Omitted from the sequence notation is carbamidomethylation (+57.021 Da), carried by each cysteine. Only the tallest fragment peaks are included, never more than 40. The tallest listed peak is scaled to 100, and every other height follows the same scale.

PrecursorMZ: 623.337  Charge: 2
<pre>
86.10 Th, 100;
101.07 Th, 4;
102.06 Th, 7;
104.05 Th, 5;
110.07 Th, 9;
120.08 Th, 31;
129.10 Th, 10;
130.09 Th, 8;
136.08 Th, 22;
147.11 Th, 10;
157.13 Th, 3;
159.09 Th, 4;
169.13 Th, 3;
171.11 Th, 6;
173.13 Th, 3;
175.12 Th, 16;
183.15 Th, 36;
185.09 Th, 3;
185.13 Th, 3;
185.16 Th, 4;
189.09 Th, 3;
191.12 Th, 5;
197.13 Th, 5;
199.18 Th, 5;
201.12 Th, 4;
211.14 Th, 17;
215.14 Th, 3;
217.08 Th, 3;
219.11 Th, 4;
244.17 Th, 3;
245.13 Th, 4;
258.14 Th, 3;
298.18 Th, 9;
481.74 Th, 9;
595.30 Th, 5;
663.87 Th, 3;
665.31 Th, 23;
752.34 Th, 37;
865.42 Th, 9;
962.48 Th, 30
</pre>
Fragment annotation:
| m/z | ion |
|---|---|
| 175.12 | y1 +R |
| 665.31 | y5 |
| 752.34 | y6 +S |
| 865.42 | y7 +I |
| 962.48 | y8 +P |
| 481.74 | y8++ |
| 171.11 | b2 +LG |
| 173.13 | IS-CO internal |
| 183.15 | LP-CO internal |
| 185.09 | SP internal |
| 201.12 | IS internal |
| 211.14 | LP internal |
| 245.13 | PF internal |
| 298.18 | PIS internal |
| 86.10 | L/I immonium |
| 104.05 | M immonium |
| 120.08 | F immonium |
Peptide candidates:
1) LGLPISPFMDR [almost certain, 99%]
Formula: C57H92N14O15S; Matched intensity: 72%; Cleavages seen: 6 of 10; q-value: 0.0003; Neutral mass: 1244.659 Da; Order not fixed by the main ion series: L1-G2, P7-D10

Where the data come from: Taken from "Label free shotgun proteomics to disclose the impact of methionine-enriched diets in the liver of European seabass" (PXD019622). The sample analysed here came from Dicentrarchus labrax. Recorded for this sample: material: liver; time: 85 days of feeding. The digesting enzyme was trypsin. Analysis was carried out on Q Exactive.